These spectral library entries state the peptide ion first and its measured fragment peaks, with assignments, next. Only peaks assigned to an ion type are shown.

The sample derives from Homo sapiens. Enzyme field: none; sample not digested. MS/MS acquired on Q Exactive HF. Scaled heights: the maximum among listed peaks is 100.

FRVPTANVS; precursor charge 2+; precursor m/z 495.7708
Peak: 70.066 / 20 <P immonium>
Peak: 72.082 / 100 <V immonium>
Peak: 87.056 / 11 <N immonium>
Peak: 106.050 / 8 <y1>
Peak: 120.081 / 4 <F immonium>
Peak: 187.107 / 4 <y2-H2O>
Peak: 205.119 / 5 <y2>
Peak: 287.151 / 4 <b2-NH3>
Peak: 304.177 / 5 <b2>
Peak: 403.249 / 5 <b3>
Peak: 583.331 / 5 <b5-H2O>
Peak: 601.347 / 5 <b5>
Peak: 672.383 / 10 <b6>
Peak: 758.429 / 6 <a7>
Peak: 786.427 / 60 <b7>
Assignment confidence: 99%

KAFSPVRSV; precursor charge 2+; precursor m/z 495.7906
Peak: 70.066 / 20 <P immonium>
Peak: 72.082 / 40 <V immonium>
Peak: 84.081 / 100 <K-NH3 immonium>
Peak: 118.087 / 5 <y1>
Peak: 120.081 / 18 <F immonium>
Peak: 183.113 / 5 <b2-NH3>
Peak: 200.140 / 10 <b2>
Peak: 557.342 / 32 <y5>
Peak: 644.373 / 17 <y6>
Peak: 791.440 / 52 <y7>
Peak: 862.476 / 30 <y8>
Assignment confidence: 99%

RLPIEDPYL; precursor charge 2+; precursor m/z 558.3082
Peak: 86.097 / 50 <L/I immonium>
Peak: 102.056 / 4 <E immonium>
Peak: 132.102 / 22 <y1>
Peak: 136.076 / 39 <Y immonium>
Peak: 183.150 / 3 <LP-CO internal>
Peak: 211.144 / 3 <LP internal>
Peak: 233.129 / 12 <PY-CO internal>
Peak: 245.077 / 4 <ED internal>
Peak: 261.123 / 7 <PY internal>
Peak: 270.192 / 5 <b2>
Peak: 295.165 / 7 <y2>
Peak: 392.218 / 5 <y3>
Peak: 480.329 / 10 <b4>
Peak: 581.376 / 5 <a5>
Peak: 609.373 / 11 <b5>
Peak: 724.399 / 100 <b6>
Peak: 821.449 / 17 <b7>
Peak: 984.519 / 13 <b8>
Assignment confidence: 99%

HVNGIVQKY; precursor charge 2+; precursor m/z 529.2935
Peak: 84.045 / 18 <Q-NH3 immonium>
Peak: 84.081 / 100 <K-NH3 immonium>
Peak: 86.097 / 47 <L/I immonium>
Peak: 87.056 / 9 <N immonium>
Peak: 101.072 / 10 <Q immonium>
Peak: 110.072 / 52 <H immonium>
Peak: 136.076 / 17 <Y immonium>
Peak: 182.083 / 5 <y1>
Peak: 209.140 / 21 <a2>
Peak: 237.135 / 23 <b2>
Peak: 285.156 / 8 <NGI internal>
Peak: 310.176 / 10 <y2>
Peak: 421.210 / 9 <y3-NH3>
Peak: 521.283 / 24 <b5>
Peak: 620.352 / 15 <b6>
Peak: 748.408 / 25 <b7>
Assignment confidence: 99%